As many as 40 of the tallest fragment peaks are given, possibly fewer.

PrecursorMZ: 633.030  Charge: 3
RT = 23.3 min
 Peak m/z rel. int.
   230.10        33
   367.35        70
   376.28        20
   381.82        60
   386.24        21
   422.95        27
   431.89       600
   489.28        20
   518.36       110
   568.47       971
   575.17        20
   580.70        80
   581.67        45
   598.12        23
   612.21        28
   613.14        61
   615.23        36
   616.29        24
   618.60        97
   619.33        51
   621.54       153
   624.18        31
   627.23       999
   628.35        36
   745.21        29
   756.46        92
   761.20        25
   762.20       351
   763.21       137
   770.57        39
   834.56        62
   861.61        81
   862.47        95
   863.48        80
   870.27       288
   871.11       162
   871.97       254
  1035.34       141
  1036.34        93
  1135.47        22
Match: [TMT6plex]-RFNDGTDEK[TMT6plex]K[TMT6plex] - 99%
Molecular formula: C74[13C]12H140N19[15N]3O25
Intensity explained: 70%
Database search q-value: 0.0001
From protein: ATP synthase F(1) complex subunit alpha, mitochondrial (Atp5f1a, Q03265)
Observed mass: 1896.068 Da
Interpreted peaks:
m/z 367.35: y2++
m/z 376.28: y1
m/z 381.82: b4++
m/z 386.24: b1
m/z 431.89: y3++
m/z 518.36: b7++
m/z 568.47: y6++
m/z 619.33: a3
m/z 627.23: precursor-H2O+++
m/z 745.21: b4-NH3
m/z 756.46: y9++
m/z 761.20: b9++
m/z 762.20: b4
m/z 763.21: b4 iso1
m/z 862.47: y3
m/z 1035.34: b7
m/z 1036.34: b7 iso1
m/z 1135.47: y6

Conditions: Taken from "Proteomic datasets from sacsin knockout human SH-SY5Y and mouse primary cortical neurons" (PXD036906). The sample is from Mus musculus. The protein sample was treated with trypsin for digestion. Dissociation method: CID. Fragment m/z values are accurate only to about 0.5.